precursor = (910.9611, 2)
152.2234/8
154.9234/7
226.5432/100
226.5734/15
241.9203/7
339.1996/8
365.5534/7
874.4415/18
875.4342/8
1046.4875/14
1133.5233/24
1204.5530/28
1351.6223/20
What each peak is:
- y9, 874.4415
- y11, 1046.4875
- y12, 1133.5233
- y13, 1204.5530
- y14, 1351.6223
- b4-H2O, 339.1996
Candidate sequences: {"GVSILFASGDGGVSGVQDR": "90%"}
Precursor mass error: +0.7 ppm
Intensity explained: 42%
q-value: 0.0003
From protein: tripeptidyl-peptidase II (FOMPIDRAFT_83202, S8G5Q6)
Residues: 369-387
Neutral mass: 1819.908 Da
Order not shown by the fragments: G1-L5, G9-D10, G11-R19

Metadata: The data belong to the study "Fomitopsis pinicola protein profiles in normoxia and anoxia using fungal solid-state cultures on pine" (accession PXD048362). The material is from Fomitopsis pinicola. Proteolytic enzyme: trypsin. Acquisition was done on Orbitrap Exploris 480.